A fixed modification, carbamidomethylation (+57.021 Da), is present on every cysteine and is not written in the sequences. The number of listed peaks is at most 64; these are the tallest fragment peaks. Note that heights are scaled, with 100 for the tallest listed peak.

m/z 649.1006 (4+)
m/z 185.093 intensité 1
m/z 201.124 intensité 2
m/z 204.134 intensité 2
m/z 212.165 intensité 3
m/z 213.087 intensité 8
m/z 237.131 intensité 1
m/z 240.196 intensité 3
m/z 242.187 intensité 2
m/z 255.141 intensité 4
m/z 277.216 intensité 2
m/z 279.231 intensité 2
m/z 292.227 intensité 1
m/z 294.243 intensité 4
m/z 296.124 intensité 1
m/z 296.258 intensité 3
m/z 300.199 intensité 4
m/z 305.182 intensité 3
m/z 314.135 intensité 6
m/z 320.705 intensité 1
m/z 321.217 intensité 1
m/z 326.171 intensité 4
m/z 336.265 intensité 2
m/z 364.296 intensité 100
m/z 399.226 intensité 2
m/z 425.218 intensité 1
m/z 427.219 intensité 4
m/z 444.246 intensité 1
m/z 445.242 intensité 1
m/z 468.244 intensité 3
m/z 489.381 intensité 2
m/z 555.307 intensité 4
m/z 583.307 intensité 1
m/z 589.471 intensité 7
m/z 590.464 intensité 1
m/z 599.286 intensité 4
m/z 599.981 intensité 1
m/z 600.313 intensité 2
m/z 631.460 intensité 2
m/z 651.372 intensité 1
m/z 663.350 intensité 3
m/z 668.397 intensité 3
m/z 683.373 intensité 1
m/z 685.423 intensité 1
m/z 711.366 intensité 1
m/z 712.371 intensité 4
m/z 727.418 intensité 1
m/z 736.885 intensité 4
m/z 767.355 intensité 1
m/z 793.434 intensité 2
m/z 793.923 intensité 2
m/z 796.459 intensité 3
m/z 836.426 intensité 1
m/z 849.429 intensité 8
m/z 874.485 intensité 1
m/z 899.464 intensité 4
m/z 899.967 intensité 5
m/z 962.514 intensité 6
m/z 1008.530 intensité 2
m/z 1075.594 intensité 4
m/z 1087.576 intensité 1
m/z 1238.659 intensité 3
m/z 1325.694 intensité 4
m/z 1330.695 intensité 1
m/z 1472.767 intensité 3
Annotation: 204.134: y2 | 242.187: b2 | 296.124: int(PTD-H2O) | 305.182: y3 | 314.135: int(PTD) | 326.171: int(PDI) | 425.218: y7²⁺ | 427.219: int(PTDI) | 468.244: y4 | 599.286: y5 | 599.981: y15³⁺ | 600.313: y15³⁺ 13C | 651.372: b6-NH3 | 663.350: y11²⁺ | 668.397: b6 | 712.371: y6 | 736.885: y12²⁺ | 793.434: y13²⁺ | 796.459: b7 | 849.429: y7 | 899.464: y15²⁺ | 899.967: y15²⁺ 13C | 962.514: y8 | 1008.530: b9 | 1075.594: y9 | 1238.659: y10 | 1325.694: y11 | 1472.767: y12
Top candidate: LKPTDIQPDIFSYLLHLMYTGK [99%]
Mass error: +2.7 ppm
Protein: Zinc finger and BTB domain-containing protein 2 (ZBTB2, Q8N680)
Position in protein: 63-84
Protein's organism: Homo sapiens
Neutral mass: 2592.373 Da
Order not fixed by the main ion series: L1-K2, P3-I6, P8-D9, G21-K22

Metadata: This one is from Homo sapiens. The sample: strain: U2OS; treatment: hydroxyurea; time: 24 h; extract: His10-SUMO-2 conjugate purification (denaturing). Proteolytic enzyme: trypsin. Peptide fragmentation: HCD.